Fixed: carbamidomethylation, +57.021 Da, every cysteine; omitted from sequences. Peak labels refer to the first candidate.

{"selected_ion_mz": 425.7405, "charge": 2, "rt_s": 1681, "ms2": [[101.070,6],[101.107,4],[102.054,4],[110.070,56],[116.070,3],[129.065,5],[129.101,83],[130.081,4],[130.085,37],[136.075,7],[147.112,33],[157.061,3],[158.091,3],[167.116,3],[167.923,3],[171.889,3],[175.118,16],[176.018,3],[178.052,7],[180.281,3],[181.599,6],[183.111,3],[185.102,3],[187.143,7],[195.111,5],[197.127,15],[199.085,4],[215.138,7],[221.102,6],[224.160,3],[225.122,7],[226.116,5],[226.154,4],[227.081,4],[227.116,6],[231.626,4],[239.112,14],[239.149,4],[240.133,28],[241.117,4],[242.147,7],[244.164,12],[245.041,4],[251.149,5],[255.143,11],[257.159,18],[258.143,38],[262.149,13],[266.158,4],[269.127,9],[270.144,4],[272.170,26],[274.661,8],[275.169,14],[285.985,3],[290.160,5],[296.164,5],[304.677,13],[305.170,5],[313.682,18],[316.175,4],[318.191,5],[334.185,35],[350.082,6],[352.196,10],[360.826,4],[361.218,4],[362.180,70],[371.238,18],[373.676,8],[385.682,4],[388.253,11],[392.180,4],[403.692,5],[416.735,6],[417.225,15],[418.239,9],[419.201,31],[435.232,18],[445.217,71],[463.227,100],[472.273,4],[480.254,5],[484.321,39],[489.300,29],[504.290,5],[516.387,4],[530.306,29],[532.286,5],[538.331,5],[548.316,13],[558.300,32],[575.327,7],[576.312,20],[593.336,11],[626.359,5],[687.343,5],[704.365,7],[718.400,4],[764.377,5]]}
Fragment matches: 147.112 (y1) | 275.169 (y2) | 388.253 (y3) | 489.300 (y4) | 626.359 (y5) | 313.682 (y5++) | 225.122 (b2) | 362.180 (b3) | 463.227 (b4) | 576.312 (b5) | 704.365 (b6) | 129.101 (y1-H2O) | 130.085 (y1-NH3) | 257.159 (y2-H2O) | 258.143 (y2-NH3) | 472.273 (y4-NH3) | 304.677 (y5-H2O++) | 305.170 (y5-NH3++) | 361.218 (y6-H2O++) | 445.217 (b4-H2O) | 558.300 (b5-H2O) | 687.343 (b6-NH3) | 197.127 (a2) | 334.185 (a3) | 435.232 (a4) | 548.316 (a5) | 416.735 (p-H2O++) | 417.225 (p-NH3++) | 187.143 (internal-TL-CO) | 215.138 (internal-TL) | 221.102 (internal-HT-H2O) | 239.112 (internal-HT) | 242.147 (internal-LQ) | 251.149 (internal-LH) | 352.196 (internal-LHT) | 480.254 (internal-HTLQ) | 101.070 (immonium Q) | 101.107 (immonium K) | 110.070 (immonium H)
Likeliest peptide: (-17.03)-QLHTLQK, probability 99%
Theoretical neutral mass: 849.4709 Da; Precursor error: -5.2 ppm; Share of listed intensity explained: 65%; Bonds covered: 5 of 6; Species: Mus musculus; Measured neutral mass: 849.466 Da; Residues whose order the peaks leave open: Q1-L2

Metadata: The sample was sourced from Mus musculus. For digestion, trypsin was used. Spectra were acquired by HCD fragmentation; the instrument was Orbitrap Fusion Lumos.